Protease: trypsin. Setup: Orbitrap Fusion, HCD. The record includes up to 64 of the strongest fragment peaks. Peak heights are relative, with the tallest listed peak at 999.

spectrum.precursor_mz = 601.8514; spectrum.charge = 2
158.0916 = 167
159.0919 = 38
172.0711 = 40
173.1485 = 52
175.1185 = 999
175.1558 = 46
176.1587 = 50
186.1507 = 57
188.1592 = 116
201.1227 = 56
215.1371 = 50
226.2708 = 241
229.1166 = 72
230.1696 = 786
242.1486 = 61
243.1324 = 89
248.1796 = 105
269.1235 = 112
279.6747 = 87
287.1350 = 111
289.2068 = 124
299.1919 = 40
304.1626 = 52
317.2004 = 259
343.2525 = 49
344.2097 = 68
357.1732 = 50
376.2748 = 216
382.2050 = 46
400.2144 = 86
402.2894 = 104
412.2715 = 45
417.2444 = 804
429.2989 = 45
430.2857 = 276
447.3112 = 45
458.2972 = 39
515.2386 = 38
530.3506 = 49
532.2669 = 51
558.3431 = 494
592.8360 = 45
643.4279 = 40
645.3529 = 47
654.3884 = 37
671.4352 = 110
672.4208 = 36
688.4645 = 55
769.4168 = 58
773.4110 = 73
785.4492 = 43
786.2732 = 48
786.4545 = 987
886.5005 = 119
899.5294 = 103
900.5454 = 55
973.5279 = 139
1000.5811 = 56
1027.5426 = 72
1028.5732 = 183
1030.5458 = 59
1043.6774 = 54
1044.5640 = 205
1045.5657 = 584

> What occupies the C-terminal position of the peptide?
Arginine (R).

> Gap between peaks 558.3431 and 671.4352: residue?
The match is leucine or isoleucine (L/I): gap 113.0921, residue mass 113.0841.

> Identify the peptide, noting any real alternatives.
  (+229.16)-SIQLDLER [99%]

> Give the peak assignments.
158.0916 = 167 y1-NH3
159.0919 = 38 ?
172.0711 = 40 ?
173.1485 = 52 ?
175.1185 = 999 y1
175.1558 = 46 ?
176.1587 = 50 ?
186.1507 = 57 ?
188.1592 = 116 ?
201.1227 = 56 int LD-CO
215.1371 = 50 int LE-CO
226.2708 = 241 ?
229.1166 = 72 int LD
230.1696 = 786 whole tag
242.1486 = 61 int IQ
243.1324 = 89 int LE
248.1796 = 105 ?
269.1235 = 112 ?
279.6747 = 87 ?
287.1350 = 111 y2-NH3
289.2068 = 124 a1
299.1919 = 40 ?
304.1626 = 52 y2
317.2004 = 259 b1
343.2525 = 49 ?
344.2097 = 68 ?
357.1732 = 50 int QLD
376.2748 = 216 ?
382.2050 = 46 ?
400.2144 = 86 y3-NH3
402.2894 = 104 a2
412.2715 = 45 b2-H2O
417.2444 = 804 y3
429.2989 = 45 ?
430.2857 = 276 b2
447.3112 = 45 ?
458.2972 = 39 ?
515.2386 = 38 y4-NH3
530.3506 = 49 a3
532.2669 = 51 y4
558.3431 = 494 b3
592.8360 = 45 precursor-H2O++
643.4279 = 40 a4
645.3529 = 47 y5
654.3884 = 37 ?
671.4352 = 110 b4
672.4208 = 36 ?
688.4645 = 55 ?
769.4168 = 58 b5-NH3
773.4110 = 73 y6
785.4492 = 43 ?
786.2732 = 48 ?
786.4545 = 987 b5
886.5005 = 119 y7
899.5294 = 103 b6
900.5454 = 55 ?
973.5279 = 139 ?
1000.5811 = 56 a7
1027.5426 = 72 ?
1028.5732 = 183 b7
1030.5458 = 59 ?
1043.6774 = 54 ?
1044.5640 = 205 ?
1045.5657 = 584 ?

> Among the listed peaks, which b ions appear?
b1, b2, b3, b4, b5, b6 and b7.

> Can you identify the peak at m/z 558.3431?
The identity of the m/z 558.3431 peak is b3: the first 3 residues (SIQ), charge 1+.